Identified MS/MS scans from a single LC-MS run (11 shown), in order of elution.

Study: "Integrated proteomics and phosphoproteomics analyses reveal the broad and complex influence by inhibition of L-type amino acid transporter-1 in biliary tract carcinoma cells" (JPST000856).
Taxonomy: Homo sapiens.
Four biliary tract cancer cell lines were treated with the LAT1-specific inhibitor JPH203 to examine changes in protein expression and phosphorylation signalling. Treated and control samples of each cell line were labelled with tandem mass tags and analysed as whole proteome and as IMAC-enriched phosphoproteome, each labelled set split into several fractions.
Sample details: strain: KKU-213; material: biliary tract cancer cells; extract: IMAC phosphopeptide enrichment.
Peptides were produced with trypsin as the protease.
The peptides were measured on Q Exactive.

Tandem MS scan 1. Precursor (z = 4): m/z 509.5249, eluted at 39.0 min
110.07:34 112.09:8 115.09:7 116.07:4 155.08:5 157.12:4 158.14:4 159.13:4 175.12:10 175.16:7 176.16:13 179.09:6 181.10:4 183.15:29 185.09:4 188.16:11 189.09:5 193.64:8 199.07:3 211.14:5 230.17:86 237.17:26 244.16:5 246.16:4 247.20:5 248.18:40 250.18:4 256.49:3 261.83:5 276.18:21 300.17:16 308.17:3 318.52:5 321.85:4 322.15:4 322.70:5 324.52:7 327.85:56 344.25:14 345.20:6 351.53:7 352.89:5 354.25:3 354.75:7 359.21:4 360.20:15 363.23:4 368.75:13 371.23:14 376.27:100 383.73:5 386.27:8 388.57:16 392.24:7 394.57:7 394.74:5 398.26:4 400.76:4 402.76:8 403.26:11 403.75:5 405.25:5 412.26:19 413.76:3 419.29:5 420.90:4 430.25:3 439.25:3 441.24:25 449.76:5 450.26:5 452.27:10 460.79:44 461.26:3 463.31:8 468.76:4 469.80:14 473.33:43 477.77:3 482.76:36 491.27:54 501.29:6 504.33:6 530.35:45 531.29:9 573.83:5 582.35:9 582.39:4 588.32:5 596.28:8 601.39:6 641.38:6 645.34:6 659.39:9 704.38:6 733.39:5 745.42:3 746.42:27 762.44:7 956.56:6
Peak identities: 376.27 y1, 473.33 y2, 237.17 y2²⁺, 530.35 y3, 659.39 y4, 746.42 y5, 956.56 y7, 386.27 b1, 193.64 b1²⁺, 392.24 b5²⁺, 261.83 b5³⁺, 449.76 b6²⁺, 300.17 b6³⁺, 641.38 y4-H2O, 383.73 b5-NH3²⁺, 441.24 b6-NH3²⁺, 491.27 b7-H3PO4²⁺, 704.38 b11-H3PO4²⁺, 112.09 Imm-R-NH3, 230.17 whole tag, 450.26 b6²⁺+i
Peptide: (+229.16)-RPSGRDT(+79.97)PISEGPK(+229.16) (confidence 99%)
Chemical formula: C78[13C]8H146N23[15N]2O29P
Share of listed intensity explained: 41%
Backbone bonds with an ion: 9 of 13

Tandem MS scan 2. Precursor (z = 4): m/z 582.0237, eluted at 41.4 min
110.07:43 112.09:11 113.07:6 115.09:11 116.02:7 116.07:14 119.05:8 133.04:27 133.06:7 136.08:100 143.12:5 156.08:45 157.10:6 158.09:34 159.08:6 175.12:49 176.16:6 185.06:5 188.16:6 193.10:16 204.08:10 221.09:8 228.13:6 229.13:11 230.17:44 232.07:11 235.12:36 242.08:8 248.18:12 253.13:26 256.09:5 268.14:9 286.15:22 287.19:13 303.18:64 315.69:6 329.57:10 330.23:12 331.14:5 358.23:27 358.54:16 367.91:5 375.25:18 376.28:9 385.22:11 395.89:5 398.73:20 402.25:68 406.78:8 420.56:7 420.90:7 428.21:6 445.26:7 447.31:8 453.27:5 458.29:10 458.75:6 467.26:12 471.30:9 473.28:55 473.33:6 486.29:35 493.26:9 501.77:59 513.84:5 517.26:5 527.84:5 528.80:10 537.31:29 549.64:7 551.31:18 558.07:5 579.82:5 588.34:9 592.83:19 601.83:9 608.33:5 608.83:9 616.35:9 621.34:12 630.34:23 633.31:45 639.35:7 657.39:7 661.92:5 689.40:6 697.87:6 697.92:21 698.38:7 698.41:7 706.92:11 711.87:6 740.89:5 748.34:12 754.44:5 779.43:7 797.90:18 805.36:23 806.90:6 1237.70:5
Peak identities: 175.12 y1, 303.18 y3, 402.25 y4, 473.28 y5, 633.31 y6, 748.34 y7, 805.36 y8, 287.19 b1, 358.23 b2, 486.29 b3, 398.73 b6²⁺, 467.26 b7²⁺, 158.09 y1-NH3, 229.13 y2-NH3, 286.15 y3-NH3, 385.22 y4-NH3, 779.43 b6-NH3, 458.75 b7-NH3²⁺, 501.77 b8-H3PO4²⁺, 551.31 b9-H3PO4²⁺, 601.83 b10-H3PO4²⁺, 630.34 b11-H3PO4²⁺, 711.87 b12-H3PO4²⁺, 797.90 b14-H3PO4²⁺, 330.23 a2, 458.29 a3, 157.10 internal-VG, 159.08 internal-TG, 193.10 internal-GY-CO, 204.08 internal-C(+57.02)A-CO, 221.09 internal-GY, 228.13 internal-AVG, 232.07 internal-C(+57.02)A, 331.14 internal-C(+57.02)AV, 110.07 Imm-H, 112.09 Imm-R-NH3, 133.04 Imm-C(cam), 136.08 Imm-Y, 230.17 whole tag
Peptide: (+229.16)-GAQPGRHS(+79.97)VTGYGDC(+57.02)AVGAR (confidence 99%)
Chemical formula: C90[13C]4H151N31[15N]O33PS
Share of listed intensity explained: 62%
Backbone bonds with an ion: 12 of 19

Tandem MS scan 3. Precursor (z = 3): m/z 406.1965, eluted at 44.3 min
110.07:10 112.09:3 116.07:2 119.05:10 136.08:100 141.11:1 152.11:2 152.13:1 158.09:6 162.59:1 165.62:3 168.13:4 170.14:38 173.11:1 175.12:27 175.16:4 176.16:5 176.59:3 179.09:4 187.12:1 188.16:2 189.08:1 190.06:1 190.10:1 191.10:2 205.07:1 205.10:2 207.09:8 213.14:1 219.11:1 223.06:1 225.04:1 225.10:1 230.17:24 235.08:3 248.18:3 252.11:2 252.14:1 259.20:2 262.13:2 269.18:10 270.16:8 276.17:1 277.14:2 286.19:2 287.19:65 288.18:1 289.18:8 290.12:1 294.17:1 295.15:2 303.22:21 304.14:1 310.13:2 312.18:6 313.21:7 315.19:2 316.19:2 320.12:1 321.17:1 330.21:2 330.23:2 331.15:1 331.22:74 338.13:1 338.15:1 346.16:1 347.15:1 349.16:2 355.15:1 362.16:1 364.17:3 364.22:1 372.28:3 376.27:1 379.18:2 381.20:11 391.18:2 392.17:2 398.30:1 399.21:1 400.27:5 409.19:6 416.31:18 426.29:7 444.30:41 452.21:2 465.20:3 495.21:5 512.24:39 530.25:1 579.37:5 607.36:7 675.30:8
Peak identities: 175.12 y1, 312.18 y2, 331.22 b1, 444.30 b2, 607.36 b3, 158.09 y1-NH3, 294.17 y2-H2O, 295.15 y2-NH3, 381.20 y3-H3PO4, 191.10 y3-H3PO4²⁺, 512.24 y4-H3PO4, 675.30 y5-H3PO4, 338.15 y5-H3PO4²⁺, 426.29 b2-H2O, 303.22 a1, 416.31 a2, 579.37 a3, 110.07 Imm-H, 112.09 Imm-R-NH3, 136.08 Imm-Y, 230.17 whole tag
Peptide: (+229.16)-TLYMS(+79.97)HR (confidence 99%)
Chemical formula: C47[13C]4H83N13[15N]O16PS
Share of listed intensity explained: 59%
Backbone bonds with an ion: 5 of 6

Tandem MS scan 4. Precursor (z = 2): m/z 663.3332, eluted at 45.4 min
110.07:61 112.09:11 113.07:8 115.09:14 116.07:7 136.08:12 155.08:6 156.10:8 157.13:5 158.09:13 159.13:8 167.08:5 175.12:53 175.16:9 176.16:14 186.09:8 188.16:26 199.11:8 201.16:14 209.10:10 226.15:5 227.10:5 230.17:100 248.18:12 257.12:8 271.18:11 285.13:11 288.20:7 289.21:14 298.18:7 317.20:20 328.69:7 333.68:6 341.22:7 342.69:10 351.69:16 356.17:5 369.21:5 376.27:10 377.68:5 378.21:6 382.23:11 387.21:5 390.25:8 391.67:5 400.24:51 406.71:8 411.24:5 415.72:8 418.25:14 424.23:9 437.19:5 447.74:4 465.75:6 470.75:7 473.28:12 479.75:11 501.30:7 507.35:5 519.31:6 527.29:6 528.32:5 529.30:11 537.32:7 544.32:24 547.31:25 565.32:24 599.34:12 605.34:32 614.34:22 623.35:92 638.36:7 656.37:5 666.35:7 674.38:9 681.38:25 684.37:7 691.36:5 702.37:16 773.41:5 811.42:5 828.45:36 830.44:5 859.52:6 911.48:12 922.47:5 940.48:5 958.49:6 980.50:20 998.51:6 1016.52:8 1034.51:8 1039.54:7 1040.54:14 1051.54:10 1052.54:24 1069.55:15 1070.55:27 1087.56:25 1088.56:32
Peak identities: 175.12 y1, 288.20 y2, 473.28 y4, 544.32 y5, 681.38 y6, 828.45 y7, 317.20 b1, 391.67 b4²⁺, 158.09 y1-NH3, 271.18 y2-NH3, 527.29 y5-NH3, 811.42 y7-NH3, 911.48 y8-H3PO4, 400.24 b2-H3PO4, 547.31 b3-H3PO4, 684.37 b4-H3PO4, 342.69 b4-H3PO4²⁺, 378.21 b5-H3PO4²⁺, 406.71 b6-H3PO4²⁺, 940.48 b7-H3PO4, 470.75 b7-H3PO4²⁺, 289.21 a1, 614.34 precursor-H3PO4²⁺, 257.12 internal-AGQ, 356.17 internal-FHA, 110.07 Imm-H, 112.09 Imm-R-NH3, 230.17 whole tag
Peptide: (+229.16)-ST(+79.97)FHAGQLR (confidence 99%)
Chemical formula: C52[13C]4H90N16[15N]O18P
Share of listed intensity explained: 41%
Backbone bonds with an ion: 7 of 8

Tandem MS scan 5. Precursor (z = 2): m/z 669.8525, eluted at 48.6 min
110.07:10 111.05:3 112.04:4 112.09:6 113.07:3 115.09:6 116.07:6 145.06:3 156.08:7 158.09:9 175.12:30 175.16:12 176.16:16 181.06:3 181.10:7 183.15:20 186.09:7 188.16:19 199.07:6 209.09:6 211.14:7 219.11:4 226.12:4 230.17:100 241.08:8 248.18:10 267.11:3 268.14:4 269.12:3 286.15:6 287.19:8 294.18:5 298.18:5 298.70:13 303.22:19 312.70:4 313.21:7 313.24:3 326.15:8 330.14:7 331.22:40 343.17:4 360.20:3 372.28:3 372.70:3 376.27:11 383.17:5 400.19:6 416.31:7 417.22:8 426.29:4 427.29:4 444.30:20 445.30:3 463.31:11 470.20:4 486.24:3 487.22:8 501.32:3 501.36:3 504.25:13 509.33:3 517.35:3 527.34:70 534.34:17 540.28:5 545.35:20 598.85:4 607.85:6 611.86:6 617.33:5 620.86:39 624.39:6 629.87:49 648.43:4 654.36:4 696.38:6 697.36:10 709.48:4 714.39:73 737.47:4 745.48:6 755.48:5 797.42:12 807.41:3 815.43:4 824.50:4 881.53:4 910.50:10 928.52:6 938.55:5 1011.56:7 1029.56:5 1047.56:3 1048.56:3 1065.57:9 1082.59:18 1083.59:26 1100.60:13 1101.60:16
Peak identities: 175.12 y1, 360.20 y3, 417.22 y4, 504.25 y5, 617.33 y6, 714.39 y7, 331.22 b1, 444.30 b2, 158.09 y1-NH3, 286.15 y2-NH3, 343.17 y3-NH3, 400.19 y4-NH3, 486.24 y5-H2O, 487.22 y5-NH3, 696.38 y7-H2O, 697.36 y7-NH3, 797.42 y8-H3PO4, 910.50 y9-H3PO4, 426.29 b2-H2O, 527.34 b3-H3PO4, 624.39 b4-H3PO4, 737.47 b5-H3PO4, 824.50 b6-H3PO4, 881.53 b7-H3PO4, 938.55 b8-H3PO4, 303.22 a1, 416.31 a2, 620.86 precursor-H3PO4²⁺, 298.18 internal-PIS, 330.14 internal-SGGQ, 540.28 internal-PISGGQ, 112.09 Imm-R-NH3, 230.17 whole tag
Peptide: (+229.16)-TLT(+79.97)PISGGQR (confidence 99%)
Chemical formula: C51[13C]4H97N15[15N]O20P
Share of listed intensity explained: 51%
Backbone bonds with an ion: 8 of 9

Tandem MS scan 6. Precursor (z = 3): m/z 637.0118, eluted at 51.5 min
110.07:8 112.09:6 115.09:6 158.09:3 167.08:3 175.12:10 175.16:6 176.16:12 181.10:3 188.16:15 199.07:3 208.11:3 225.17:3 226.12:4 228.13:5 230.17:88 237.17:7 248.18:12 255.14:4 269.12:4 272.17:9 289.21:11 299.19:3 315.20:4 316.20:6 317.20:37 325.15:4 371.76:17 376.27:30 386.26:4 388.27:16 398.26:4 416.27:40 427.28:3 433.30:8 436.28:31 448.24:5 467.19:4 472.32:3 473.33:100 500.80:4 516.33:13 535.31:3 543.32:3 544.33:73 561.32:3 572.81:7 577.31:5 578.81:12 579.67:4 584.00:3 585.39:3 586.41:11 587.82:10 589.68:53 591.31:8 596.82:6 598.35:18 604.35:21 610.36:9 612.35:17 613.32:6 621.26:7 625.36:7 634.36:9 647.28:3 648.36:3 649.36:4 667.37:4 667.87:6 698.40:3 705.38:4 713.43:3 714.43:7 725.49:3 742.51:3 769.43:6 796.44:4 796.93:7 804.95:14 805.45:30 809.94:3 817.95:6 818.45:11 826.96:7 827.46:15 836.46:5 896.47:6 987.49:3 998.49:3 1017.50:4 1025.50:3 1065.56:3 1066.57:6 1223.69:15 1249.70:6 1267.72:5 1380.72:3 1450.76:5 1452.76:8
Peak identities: 376.27 y1, 473.33 y2, 237.17 y2²⁺, 586.41 y3, 742.51 y4, 371.76 y4²⁺, 436.28 y5²⁺, 500.80 y6²⁺, 317.20 b1, 416.27 b2, 544.33 b3, 725.49 y4-NH3, 427.28 y5-H2O²⁺, 535.31 y7-H3PO4²⁺, 1267.72 y9-H3PO4, 634.36 y9-H3PO4²⁺, 698.40 y10-H3PO4²⁺, 398.26 b2-H2O, 613.32 b9-H3PO4²⁺, 289.21 a1, 388.27 a2, 516.33 a3, 604.35 precursor-H3PO4³⁺, 226.12 internal-QP, 228.13 internal-VQ, 112.09 Imm-R-NH3, 230.17 whole tag
Peptide: (+229.16)-SVQPTS(+79.97)EERIPK(+229.16) (confidence 85%); or (+229.16)-SVQPT(+79.97)SEERIPK(+229.16) (confidence 10%)
Chemical formula: C74[13C]8H140N19[15N]2O28P
Share of listed intensity explained: 51%
Backbone bonds with an ion: 9 of 11

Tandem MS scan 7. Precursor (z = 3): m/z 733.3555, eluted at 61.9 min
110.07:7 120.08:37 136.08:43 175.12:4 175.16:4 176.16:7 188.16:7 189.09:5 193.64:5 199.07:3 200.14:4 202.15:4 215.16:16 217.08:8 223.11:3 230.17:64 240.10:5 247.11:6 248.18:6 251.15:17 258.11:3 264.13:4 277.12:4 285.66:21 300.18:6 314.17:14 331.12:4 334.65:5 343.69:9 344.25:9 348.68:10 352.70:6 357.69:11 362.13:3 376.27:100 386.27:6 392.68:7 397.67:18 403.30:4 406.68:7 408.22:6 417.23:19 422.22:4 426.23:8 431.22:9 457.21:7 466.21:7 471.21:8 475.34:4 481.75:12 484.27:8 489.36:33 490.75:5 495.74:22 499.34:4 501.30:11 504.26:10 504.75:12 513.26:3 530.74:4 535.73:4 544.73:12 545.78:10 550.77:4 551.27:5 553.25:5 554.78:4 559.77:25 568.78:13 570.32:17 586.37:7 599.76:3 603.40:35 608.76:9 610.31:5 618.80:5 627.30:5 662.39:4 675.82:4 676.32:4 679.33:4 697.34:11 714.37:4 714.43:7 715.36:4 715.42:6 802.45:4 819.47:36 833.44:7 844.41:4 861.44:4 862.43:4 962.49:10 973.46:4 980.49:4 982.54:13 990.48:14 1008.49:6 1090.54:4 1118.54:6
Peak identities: 376.27 y1, 489.36 y2, 603.40 y3, 819.47 y5, 982.54 y6, 386.27 b1, 193.64 b1²⁺, 501.30 b2, 251.15 b2²⁺, 334.65 b3²⁺, 406.68 b5²⁺, 544.73 b7²⁺, 608.76 b8²⁺, 586.37 y3-NH3, 714.43 y4-H2O, 715.42 y4-NH3, 802.45 y5-NH3, 484.27 b2-NH3, 570.32 b3-H3PO4, 285.66 b3-H3PO4²⁺, 314.17 b4-H3PO4²⁺, 714.37 b5-H3PO4, 357.69 b5-H3PO4²⁺, 397.67 b5-H2O²⁺, 861.44 b6-H3PO4, 431.22 b6-H3PO4²⁺, 471.21 b6-H2O²⁺, 990.48 b7-H3PO4, 495.74 b7-H3PO4²⁺, 535.73 b7-H2O²⁺, 1118.54 b8-H3PO4, 559.77 b8-H3PO4²⁺, 599.76 b8-H2O²⁺, 189.09 internal-SE-CO, 199.07 internal-SE-H2O, 217.08 internal-SE, 240.10 internal-EQ-H2O, 258.11 internal-EQ, 277.12 internal-FE, 331.12 internal-SEN, 120.08 Imm-F, 136.08 Imm-Y, 230.17 whole tag
Peptide: (+229.16)-RDS(+79.97)GSFEQYSENIK(+229.16) (confidence 99%)
Chemical formula: C86[13C]8H147N22[15N]2O34P
Share of listed intensity explained: 65%
Backbone bonds with an ion: 10 of 13

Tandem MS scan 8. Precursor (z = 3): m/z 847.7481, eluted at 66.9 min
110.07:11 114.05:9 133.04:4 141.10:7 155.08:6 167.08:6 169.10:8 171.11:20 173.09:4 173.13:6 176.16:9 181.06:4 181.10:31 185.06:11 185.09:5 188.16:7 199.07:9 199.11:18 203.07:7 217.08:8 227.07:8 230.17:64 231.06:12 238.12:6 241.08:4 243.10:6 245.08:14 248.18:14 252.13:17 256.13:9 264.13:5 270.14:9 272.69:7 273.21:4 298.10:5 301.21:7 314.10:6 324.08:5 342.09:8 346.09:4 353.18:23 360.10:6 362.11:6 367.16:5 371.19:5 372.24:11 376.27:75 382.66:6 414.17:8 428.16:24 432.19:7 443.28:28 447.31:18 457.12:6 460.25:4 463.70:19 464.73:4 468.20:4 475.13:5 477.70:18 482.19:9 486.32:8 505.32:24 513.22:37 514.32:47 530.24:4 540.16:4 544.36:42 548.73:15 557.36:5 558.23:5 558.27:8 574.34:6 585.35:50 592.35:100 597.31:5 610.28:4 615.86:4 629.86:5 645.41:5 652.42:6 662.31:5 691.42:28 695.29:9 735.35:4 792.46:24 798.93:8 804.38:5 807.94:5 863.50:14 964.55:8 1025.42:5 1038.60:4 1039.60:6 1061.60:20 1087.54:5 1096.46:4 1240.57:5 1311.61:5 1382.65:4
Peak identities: 376.27 y1, 505.32 y2, 592.35 y3, 691.42 y4, 792.46 y5, 863.50 y6, 964.55 y7, 1061.60 y8, 114.05 b1, 243.10 b2, 574.34 y3-H2O, 1240.57 b12-H3PO4, 1311.61 b13-H3PO4, 1382.65 b14-H3PO4, 252.13 internal-APT-H2O, 270.14 internal-APT, 362.11 internal-PPS(+79.97), 371.19 internal-PTAT, 468.20 internal-HC(+57.02)VA, 558.23 internal-PPS(+79.97)PV, 695.29 internal-PPS(+79.97)PVH, 110.07 Imm-H, 133.04 Imm-C(cam), 230.17 whole tag
Peptide: (+42.01)-AEPPS(+79.97)PVHC(+57.02)VAAAAPTATVSEK(+229.16) (confidence 99%)
Chemical formula: C104[13C]4H175N27[15N]O38PS
Share of listed intensity explained: 37%
Backbone bonds with an ion: 10 of 21

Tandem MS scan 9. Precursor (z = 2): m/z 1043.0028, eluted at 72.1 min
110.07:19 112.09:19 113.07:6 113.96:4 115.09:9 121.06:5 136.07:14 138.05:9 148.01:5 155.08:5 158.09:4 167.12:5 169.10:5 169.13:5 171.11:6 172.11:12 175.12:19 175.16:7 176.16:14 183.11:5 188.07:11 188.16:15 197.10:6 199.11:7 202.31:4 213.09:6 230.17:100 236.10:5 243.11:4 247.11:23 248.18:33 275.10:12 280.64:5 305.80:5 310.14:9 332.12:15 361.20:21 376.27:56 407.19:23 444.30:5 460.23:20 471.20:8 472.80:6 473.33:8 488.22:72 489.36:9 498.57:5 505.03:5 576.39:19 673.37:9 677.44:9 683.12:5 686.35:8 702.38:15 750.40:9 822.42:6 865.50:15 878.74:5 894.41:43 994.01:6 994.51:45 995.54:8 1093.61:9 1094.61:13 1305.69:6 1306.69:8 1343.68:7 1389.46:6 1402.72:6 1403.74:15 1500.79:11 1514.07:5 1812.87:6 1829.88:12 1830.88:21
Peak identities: 376.27 y1, 489.36 y2, 576.39 y3, 677.44 y4, 865.50 y6, 1093.61 y8, 1305.69 y10, 750.40 y12²⁺, 275.10 b2-H3PO4, 332.12 b3-H3PO4, 488.22 b4-H3PO4, 894.41 b8-H3PO4, 994.01 precursor-H3PO4²⁺, 310.14 internal-PPD, 407.19 internal-PPPD, 112.09 Imm-R-NH3, 136.07 Imm-Y, 230.17 whole tag, 1306.69 y10+i
Peptide: (+42.01)-S(+79.97)YGRPPPDVEGMTSLK(+229.16) (confidence 99%)
Chemical formula: C85[13C]4H143N21[15N]O31PS
Share of listed intensity explained: 45%
Backbone bonds with an ion: 8 of 15

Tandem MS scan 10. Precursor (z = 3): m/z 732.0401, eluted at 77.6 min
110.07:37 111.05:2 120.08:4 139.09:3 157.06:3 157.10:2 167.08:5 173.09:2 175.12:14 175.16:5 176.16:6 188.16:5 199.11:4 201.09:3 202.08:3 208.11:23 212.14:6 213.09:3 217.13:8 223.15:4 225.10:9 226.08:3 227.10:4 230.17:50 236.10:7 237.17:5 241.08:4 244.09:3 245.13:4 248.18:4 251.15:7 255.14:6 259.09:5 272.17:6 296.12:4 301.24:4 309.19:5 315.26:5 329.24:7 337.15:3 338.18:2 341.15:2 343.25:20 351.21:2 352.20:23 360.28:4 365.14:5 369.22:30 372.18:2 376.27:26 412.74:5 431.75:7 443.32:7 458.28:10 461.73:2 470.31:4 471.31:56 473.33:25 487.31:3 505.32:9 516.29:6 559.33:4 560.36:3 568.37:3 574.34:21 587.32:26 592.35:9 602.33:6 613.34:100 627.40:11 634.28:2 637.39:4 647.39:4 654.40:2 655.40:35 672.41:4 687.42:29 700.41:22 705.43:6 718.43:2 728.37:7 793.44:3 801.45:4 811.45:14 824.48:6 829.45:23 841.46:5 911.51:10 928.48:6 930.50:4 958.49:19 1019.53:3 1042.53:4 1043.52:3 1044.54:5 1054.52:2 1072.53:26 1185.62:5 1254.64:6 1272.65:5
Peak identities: 376.27 y1, 505.32 y2, 461.73 y5²⁺, 329.24 b1, 458.28 b2, 587.32 b3, 700.41 b4, 829.45 b5, 958.49 b6, 1072.53 b7, 1185.62 b8, 1272.65 b9, 487.31 y2-H2O, 574.34 y3-H3PO4, 687.42 y4-H3PO4, 824.48 y5-H3PO4, 412.74 y5-H3PO4²⁺, 911.51 y6-H3PO4, 1054.52 b7-H2O, 1254.64 b9-H2O, 301.24 a1, 559.33 a3, 672.41 a4, 801.45 a5, 930.50 a6, 1044.54 a7, 338.18 internal-ISH, 372.18 internal-EEL, 110.07 Imm-H, 230.17 whole tag
Peptide: (+229.16)-VEELEENISHLS(+79.97)EK(+229.16) (confidence 99%)
Chemical formula: C86[13C]8H155N20[15N]2O35P
Share of listed intensity explained: 38%
Backbone bonds with an ion: 11 of 13

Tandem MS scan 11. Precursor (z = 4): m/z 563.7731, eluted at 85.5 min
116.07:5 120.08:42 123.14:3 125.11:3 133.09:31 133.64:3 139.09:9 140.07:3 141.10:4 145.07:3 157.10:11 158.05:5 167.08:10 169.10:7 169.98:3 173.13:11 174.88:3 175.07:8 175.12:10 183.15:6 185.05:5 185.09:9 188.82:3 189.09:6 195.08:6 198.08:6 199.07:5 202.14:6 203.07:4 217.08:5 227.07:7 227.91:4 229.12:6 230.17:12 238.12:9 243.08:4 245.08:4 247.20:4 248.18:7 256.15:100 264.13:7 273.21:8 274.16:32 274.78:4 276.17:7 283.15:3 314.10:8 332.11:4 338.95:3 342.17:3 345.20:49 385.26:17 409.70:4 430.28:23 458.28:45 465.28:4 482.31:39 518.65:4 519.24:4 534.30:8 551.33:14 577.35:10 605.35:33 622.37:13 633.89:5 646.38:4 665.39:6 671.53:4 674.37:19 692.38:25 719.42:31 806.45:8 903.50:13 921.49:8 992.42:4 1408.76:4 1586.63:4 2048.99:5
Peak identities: 175.12 y1, 385.26 y3, 482.31 y4, 345.20 b1, 458.28 b2, 605.35 b3, 692.38 b4, 465.28 y4-NH3, 551.33 y5-H3PO4, 276.17 y5-H3PO4²⁺, 622.37 y6-H3PO4, 719.42 y7-H3PO4, 806.45 y8-H3PO4, 903.50 y9-H3PO4, 674.37 b4-H2O, 430.28 a2, 577.35 a3, 141.10 internal-PA-CO, 157.10 internal-PS-CO, 167.08 internal-PS-H2O, 169.10 internal-PA, 175.07 internal-DS-CO, 185.05 internal-DS-H2O, 185.09 internal-PS, 189.09 internal-SE-CO, 199.07 internal-SE-H2O, 203.07 internal-DS, 217.08 internal-SE, 227.07 internal-ED-H2O, 229.12 internal-LD, 245.08 internal-ED, 314.10 internal-DSE-H2O, 332.11 internal-DSE, 120.08 Imm-F, 230.17 whole tag
Peptide: (+229.16)-DLFSLDSEDPSPAS(+79.97)PPLR (confidence 99%)
Chemical formula: C93[13C]4H152N22[15N]O36P
Share of listed intensity explained: 59%
Backbone bonds with an ion: 7 of 17